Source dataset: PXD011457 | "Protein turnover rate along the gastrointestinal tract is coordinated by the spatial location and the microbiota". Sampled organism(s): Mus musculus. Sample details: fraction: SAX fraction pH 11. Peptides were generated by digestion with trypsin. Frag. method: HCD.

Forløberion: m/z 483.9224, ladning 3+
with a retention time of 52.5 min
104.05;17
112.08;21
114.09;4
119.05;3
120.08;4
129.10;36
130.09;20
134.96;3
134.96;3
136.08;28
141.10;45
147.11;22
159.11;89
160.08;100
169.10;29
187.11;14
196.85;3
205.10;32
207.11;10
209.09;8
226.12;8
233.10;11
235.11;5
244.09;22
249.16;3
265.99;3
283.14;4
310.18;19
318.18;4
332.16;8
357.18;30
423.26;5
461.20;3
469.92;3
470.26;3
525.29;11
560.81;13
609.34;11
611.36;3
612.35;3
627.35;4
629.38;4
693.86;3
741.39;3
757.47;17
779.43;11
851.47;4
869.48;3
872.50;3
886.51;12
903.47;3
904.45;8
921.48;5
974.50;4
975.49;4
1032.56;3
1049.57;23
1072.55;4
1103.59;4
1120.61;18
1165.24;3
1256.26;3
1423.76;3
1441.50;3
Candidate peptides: {"MTPAYEIRAVGNK": "99%"}
Calculated mass: 1448.7446 Da; Explained intensity: 37%; Cleavages seen: 7 of 12; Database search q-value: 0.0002; Species: Mus musculus; Order not shown by the fragments: M1-T2, I7-V10, G11-N12
Peak annotations:
  129.10 y1-H2O
  205.10 a2
  136.08 imm Y
  1049.57 y9
  147.11 y1
  130.09 y1-NH3
  1120.61 y10
  757.47 y7
  104.05 imm M
  560.81 y10²⁺
  886.51 y8
  609.34 y11²⁺
  233.10 b2
  525.29 y9²⁺
  332.16 PAY internal
  1103.59 y10-NH3
  318.18 y3
  627.35 y6-NH3
  1032.56 y9-NH3
  869.48 y8-NH3